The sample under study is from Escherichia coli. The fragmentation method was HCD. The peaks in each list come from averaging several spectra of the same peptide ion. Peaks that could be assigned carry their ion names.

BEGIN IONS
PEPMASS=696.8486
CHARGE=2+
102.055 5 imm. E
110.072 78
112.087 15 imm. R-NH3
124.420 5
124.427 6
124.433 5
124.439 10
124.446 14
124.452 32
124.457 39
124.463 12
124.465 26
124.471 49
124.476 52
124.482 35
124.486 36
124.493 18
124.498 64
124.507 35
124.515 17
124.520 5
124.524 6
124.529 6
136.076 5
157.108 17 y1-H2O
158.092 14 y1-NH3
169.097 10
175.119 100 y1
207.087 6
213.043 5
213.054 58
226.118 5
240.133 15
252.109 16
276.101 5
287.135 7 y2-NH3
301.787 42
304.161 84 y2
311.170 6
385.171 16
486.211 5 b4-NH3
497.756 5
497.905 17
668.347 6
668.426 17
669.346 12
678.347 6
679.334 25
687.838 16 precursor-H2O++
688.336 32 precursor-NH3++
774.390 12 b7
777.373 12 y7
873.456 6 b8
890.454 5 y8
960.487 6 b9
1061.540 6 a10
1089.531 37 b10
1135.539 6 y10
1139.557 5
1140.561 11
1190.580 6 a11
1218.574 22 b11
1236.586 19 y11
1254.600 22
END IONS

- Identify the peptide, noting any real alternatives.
  #1 RTMNLGTVSEER, very high, 99%

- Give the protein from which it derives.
  Aerobic respiration control protein ArcA (arcA, P0A9Q1), residues 120 to 131.